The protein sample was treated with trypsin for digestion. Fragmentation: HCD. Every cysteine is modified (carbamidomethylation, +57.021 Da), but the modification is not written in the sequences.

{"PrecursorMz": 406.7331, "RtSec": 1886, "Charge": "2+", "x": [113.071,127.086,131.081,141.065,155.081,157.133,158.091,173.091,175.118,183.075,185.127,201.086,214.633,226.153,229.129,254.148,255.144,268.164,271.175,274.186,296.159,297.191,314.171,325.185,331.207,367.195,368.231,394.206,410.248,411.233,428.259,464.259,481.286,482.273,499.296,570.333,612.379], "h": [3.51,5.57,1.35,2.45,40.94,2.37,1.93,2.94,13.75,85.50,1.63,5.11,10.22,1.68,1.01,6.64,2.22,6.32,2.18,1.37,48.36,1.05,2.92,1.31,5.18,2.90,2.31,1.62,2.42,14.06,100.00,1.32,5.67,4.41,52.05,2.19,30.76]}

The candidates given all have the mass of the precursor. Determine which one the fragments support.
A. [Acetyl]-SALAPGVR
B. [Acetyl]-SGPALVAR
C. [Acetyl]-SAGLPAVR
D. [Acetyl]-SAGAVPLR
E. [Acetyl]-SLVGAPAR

A, namely [Acetyl]-SALAPGVR.

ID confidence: 99%
Fragment assignments: 127.086 (internal PG-CO), 155.081 (internal PG), 157.133 (internal AL-CO), 158.091 (y1-NH3), 173.091 (a2), 175.118 (y1), 183.075 (b2-H2O), 185.127 (internal AL), 201.086 (b2), 214.633 (y4++), 254.148 (internal PGV), 274.186 (y2), 296.159 (b3-H2O), 314.171 (b3), 325.185 (internal APGV), 331.207 (y3), 367.195 (b4-H2O), 410.248 (y4-H2O), 411.233 (y4-NH3), 428.259 (y4), 482.273 (y5-NH3), 499.296 (y5), 612.379 (y6)